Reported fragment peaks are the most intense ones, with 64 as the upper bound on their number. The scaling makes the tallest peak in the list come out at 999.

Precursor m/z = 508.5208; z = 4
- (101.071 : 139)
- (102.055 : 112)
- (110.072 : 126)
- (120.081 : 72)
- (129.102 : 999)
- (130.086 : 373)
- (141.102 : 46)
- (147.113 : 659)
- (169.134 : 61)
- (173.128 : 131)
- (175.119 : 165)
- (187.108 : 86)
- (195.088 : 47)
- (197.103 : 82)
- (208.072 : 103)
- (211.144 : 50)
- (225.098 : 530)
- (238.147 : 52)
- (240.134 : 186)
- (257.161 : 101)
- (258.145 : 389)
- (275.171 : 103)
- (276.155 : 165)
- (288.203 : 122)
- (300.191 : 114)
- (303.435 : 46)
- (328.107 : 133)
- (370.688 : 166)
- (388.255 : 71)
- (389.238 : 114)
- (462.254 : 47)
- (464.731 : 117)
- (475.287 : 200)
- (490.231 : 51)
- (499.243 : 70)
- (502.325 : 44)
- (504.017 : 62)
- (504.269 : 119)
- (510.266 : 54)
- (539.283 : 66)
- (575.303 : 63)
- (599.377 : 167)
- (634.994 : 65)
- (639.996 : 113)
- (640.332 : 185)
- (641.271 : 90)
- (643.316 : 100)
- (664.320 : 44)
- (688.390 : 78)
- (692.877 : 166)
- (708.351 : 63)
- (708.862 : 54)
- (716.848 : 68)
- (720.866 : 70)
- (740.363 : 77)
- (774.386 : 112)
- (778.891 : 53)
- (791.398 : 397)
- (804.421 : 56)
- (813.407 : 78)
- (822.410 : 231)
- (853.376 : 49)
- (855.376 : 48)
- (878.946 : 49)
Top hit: DHLM(ox)WVLLQFISGSIQK
How sure: outside chance
Other possibilities: KLC(cam)LQ(-nh3)SSGSVSSEPLSLQK, outside chance; KFKDNTEPGHFQTLLQK, outside chance
Another sequence also explains some of the peaks.
Observed mass: 2030.054 Da
Peaks accounted for (best match):
- (101.071 : 139) (Imm-Q)
- (102.055 : 112) (none)
- (110.072 : 126) (Imm-H)
- (120.081 : 72) (Imm-F)
- (129.102 : 999) (y1-H2O)
- (130.086 : 373) (y1-NH3)
- (141.102 : 46) (none)
- (147.113 : 659) (y1)
- (169.134 : 61) (none)
- (173.128 : 131) (none)
- (175.119 : 165) (none)
- (187.108 : 86) (none)
- (195.088 : 47) (none)
- (197.103 : 82) (none)
- (208.072 : 103) (none)
- (211.144 : 50) (none)
- (225.098 : 530) (a2)
- (238.147 : 52) (y4++)
- (240.134 : 186) (none)
- (257.161 : 101) (y2-H2O)
- (258.145 : 389) (y2-NH3)
- (275.171 : 103) (y2)
- (276.155 : 165) (none)
- (288.203 : 122) (none)
- (300.191 : 114) (none)
- (303.435 : 46) (none)
- (328.107 : 133) (none)
- (370.688 : 166) (none)
- (388.255 : 71) (y3)
- (389.238 : 114) (none)
- (462.254 : 47) (none)
- (464.731 : 117) (none)
- (475.287 : 200) (y4)
- (490.231 : 51) (none)
- (499.243 : 70) (none)
- (502.325 : 44) (none)
- (504.017 : 62) (p-H2O++++)
- (504.269 : 119) (p-NH3++++)
- (510.266 : 54) (none)
- (539.283 : 66) (none)
- (575.303 : 63) (none)
- (599.377 : 167) (none)
- (634.994 : 65) (none)
- (639.996 : 113) (none)
- (640.332 : 185) (none)
- (641.271 : 90) (none)
- (643.316 : 100) (none)
- (664.320 : 44) (none)
- (688.390 : 78) (none)
- (692.877 : 166) (none)
- (708.351 : 63) (none)
- (708.862 : 54) (none)
- (716.848 : 68) (none)
- (720.866 : 70) (none)
- (740.363 : 77) (none)
- (774.386 : 112) (none)
- (778.891 : 53) (b13++)
- (791.398 : 397) (none)
- (804.421 : 56) (none)
- (813.407 : 78) (b14-H2O++)
- (822.410 : 231) (b14++)
- (853.376 : 49) (none)
- (855.376 : 48) (none)
- (878.946 : 49) (none)

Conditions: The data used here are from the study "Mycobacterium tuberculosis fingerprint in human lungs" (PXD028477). Species in the dataset: Homo sapiens and Mycobacterium tuberculosis H37Rv. Sample conditions: material: exhaled breath condensate; extract: total protein, trypsin digest. Cleaved with trypsin. These spectra were measured on Q Exactive HF-X.